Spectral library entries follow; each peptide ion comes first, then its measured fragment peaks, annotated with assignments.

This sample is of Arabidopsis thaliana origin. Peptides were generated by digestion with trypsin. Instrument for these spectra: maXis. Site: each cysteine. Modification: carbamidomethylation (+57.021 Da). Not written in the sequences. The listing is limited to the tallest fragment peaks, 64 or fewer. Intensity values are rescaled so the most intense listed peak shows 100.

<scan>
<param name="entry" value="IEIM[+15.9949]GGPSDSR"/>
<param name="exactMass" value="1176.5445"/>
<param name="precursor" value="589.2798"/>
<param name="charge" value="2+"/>
<mz>999.449 982.468 978.561 935.426 871.422 853.386 830.390 824.335 822.339 816.421 815.357 806.303 800.381 786.339 773.347 758.338 731.324 719.335 675.308 664.314 618.284 591.357 587.313 563.368 563.319 561.267 561.194 549.787 546.299 540.307 515.209 504.245 489.342 489.233 487.254 463.745 445.235 441.234 438.256 421.256 406.735 397.196 391.151 377.180 371.159 365.141 343.153 330.183 312.148 311.676 294.129 277.125 276.169 275.210 269.694 262.150 254.147 252.165 244.092 243.134 227.091 226.118 215.137 201.635</mz>
<rel>7 6 8 9 17 7 7 14 24 6 9 6 9 6 6 38 14 9 100 6 12 8 27 27 7 18 6 7 12 7 9 7 10 7 7 6 7 7 8 9 6 7 8 7 14 6 7 10 9 6 7 8 12 10 9 32 6 6 9 23 9 11 20 6</rel>
<ion>"" "" "" "y9" "y9-CH4SO" "" "" "" "y8" "" "" "" "" "" "" "y8-CH4SO" "" "" "y7" "" "y6" "" "" "" "" "y5" "" "" "" "" "" "" "" "" "" "" "" "" "" "" "" "" "" "y3" "" "" "" "" "" "" "" "" "" "" "" "y2" "" "" "" "b2" "" "" "a2" ""</ion>
</scan>
Match probability: 0.99

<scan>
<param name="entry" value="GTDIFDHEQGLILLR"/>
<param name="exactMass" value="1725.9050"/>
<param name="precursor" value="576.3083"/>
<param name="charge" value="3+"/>
<mz>1351.590 1237.564 1121.531 1058.482 941.588 941.572 878.427 853.398 846.325 843.514 812.537 799.846 795.504 784.924 763.404 732.837 731.305 730.427 727.411 713.398 702.427 684.475 676.299 670.871 662.366 635.309 628.270 627.458 618.784 617.339 617.293 614.332 600.313 600.275 597.336 593.302 583.266 582.306 574.337 561.269 539.823 514.369 506.264 503.297 500.243 474.157 472.243 449.238 440.231 433.270 407.200 401.286 375.199 356.229 355.068 330.181 328.230 274.104 271.169 258.142 256.093 249.122 233.164 229.119</mz>
<rel>14 11 17 21 18 25 46 12 13 21 44 11 17 48 11 65 15 100 29 23 18 39 48 47 12 34 11 10 24 97 16 13 64 12 21 14 19 19 15 19 32 75 29 60 12 19 17 10 11 10 19 39 11 41 14 17 13 11 11 14 29 12 15 17</rel>
<ion>"" "" "" "" "" "y8" "" "" "" "" "y7" "" "y7-NH3" "y13++" "" "" "" "" "y12++" "" "" "y6" "" "y11++" "y11-NH3++" "" "" "y5" "" "" "" "" "" "" "y10++" "" "" "" "" "" "y9++" "y4" "" "" "" "" "" "" "" "" "" "y3" "" "" "" "" "" "b3" "" "" "b3-H2O" "" "" ""</ion>
</scan>
Match probability: 0.99

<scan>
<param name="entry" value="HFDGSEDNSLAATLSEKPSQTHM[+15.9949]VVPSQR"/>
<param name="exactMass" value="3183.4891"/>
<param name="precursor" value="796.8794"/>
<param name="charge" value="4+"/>
<mz>1299.685 1173.494 1099.500 1042.034 1016.480 1011.033 1006.510 989.350 975.022 971.350 971.003 970.991 967.796 929.453 920.474 902.335 888.471 867.393 863.930 834.371 833.704 831.937 820.410 799.942 798.894 794.882 794.425 794.401 794.344 792.371 790.367 788.284 785.034 780.877 768.432 725.347 720.821 701.354 699.881 697.286 691.847 689.026 685.395 673.287 664.296 659.841 650.345 623.274 613.250 587.247 586.327 542.718 495.178 487.261 486.178 485.253 468.138 449.227 416.718 400.160 382.151 300.192 285.135 257.140</mz>
<rel>12 5 7 16 11 4 15 10 4 6 7 17 21 4 15 3 7 5 16 4 4 11 5 100 10 5 10 18 11 8 4 6 5 13 5 4 12 5 6 5 5 4 12 4 4 5 33 5 5 9 5 9 6 14 7 6 4 4 5 9 4 4 23 8</rel>
<ion>"" "b11" "b21-H2O++" "y19++" "y28+++" "" "y18++" "b9" "" "b9-H2O" "" "y17++" "" "" "y16++" "b8" "y16-CH4SO++" "" "y15++" "" "" "" "y14++" "" "" "" "" "" "" "precursor-H2O++++" "" "b7" "b22+++" "precursor-CH4SO++++" "y7-CH4SO" "" "b14-H2O++" "" "" "" "y12++" "" "y6" "b13++" "" "" "" "" "" "b11++" "y5" "b10-H2O++" "b9++" "y4" "b9-H2O++" "y8++" "" "" "y7++" "b3" "b3-H2O" "" "b2" "a2"</ion>
</scan>
Match probability: 0.99